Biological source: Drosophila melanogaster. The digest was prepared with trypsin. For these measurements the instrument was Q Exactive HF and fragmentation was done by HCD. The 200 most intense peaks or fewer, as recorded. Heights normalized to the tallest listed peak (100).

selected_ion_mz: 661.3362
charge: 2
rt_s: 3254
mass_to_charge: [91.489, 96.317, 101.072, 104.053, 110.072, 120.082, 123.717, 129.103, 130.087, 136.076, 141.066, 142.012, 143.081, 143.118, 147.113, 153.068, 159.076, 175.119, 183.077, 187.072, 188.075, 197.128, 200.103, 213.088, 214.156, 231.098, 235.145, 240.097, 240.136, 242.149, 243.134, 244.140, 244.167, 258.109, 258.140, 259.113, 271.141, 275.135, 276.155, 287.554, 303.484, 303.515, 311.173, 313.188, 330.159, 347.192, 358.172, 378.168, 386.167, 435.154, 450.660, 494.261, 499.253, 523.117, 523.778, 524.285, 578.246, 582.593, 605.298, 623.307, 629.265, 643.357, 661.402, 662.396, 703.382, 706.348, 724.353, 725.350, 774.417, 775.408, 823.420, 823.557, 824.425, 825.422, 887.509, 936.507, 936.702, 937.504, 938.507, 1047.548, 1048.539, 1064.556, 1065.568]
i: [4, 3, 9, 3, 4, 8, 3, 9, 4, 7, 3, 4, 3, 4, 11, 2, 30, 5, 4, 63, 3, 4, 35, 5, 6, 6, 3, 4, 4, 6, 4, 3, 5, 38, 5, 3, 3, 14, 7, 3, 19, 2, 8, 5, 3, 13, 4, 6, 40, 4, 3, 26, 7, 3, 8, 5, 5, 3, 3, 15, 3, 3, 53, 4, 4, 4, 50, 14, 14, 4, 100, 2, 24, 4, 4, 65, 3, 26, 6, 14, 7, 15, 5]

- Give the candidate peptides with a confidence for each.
  DAAQIVTEFAEK
Certainty: almost certain
Alternatives: n/a

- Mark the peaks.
  101.07 -> immonium Q, 120.08 -> immonium F, 129.10 -> y1-H2O, 130.09 -> y1-NH3, 143.08 -> internal AA, 147.11 -> y1, 159.08 -> a2, 187.07 -> b2, 188.08 -> b2 M+1, 200.10 -> internal AQ, 213.09 -> internal TE-H2O, 214.16 -> internal QI-CO, 231.10 -> internal TE, 240.10 -> b3-H2O, 242.15 -> internal QI, 258.11 -> b3, 259.11 -> b3 M+1, 271.14 -> internal AAQ, 276.16 -> y2, 313.19 -> internal AQI, 347.19 -> y3, 358.17 -> a4, 378.17 -> internal TEF, 386.17 -> b4, 494.26 -> y4, 499.25 -> b5, 523.78 -> y9-H2O++, 524.29 -> y9-H2O++ M+1, 605.30 -> y5-H2O, 623.31 -> y5, 706.35 -> y6-H2O, 724.35 -> y6, 725.35 -> y6 M+1, 823.42 -> y7, 824.43 -> y7 M+1, 825.42 -> y7 M+2, 936.51 -> y8, 937.50 -> y8 M+1, 938.51 -> y8 M+2, 1064.56 -> y9, 1065.57 -> y9 M+1

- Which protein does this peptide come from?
  CDK-activating kinase assembly factor MAT1 (Mat1, Q8SX08), residues 193 to 204.

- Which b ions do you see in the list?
  b2, b3, b4 and b5.

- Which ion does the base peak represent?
  You are looking at y7 at m/z 823.420, which corresponds to the last 7 residues (VTEFAEK), charge 1+.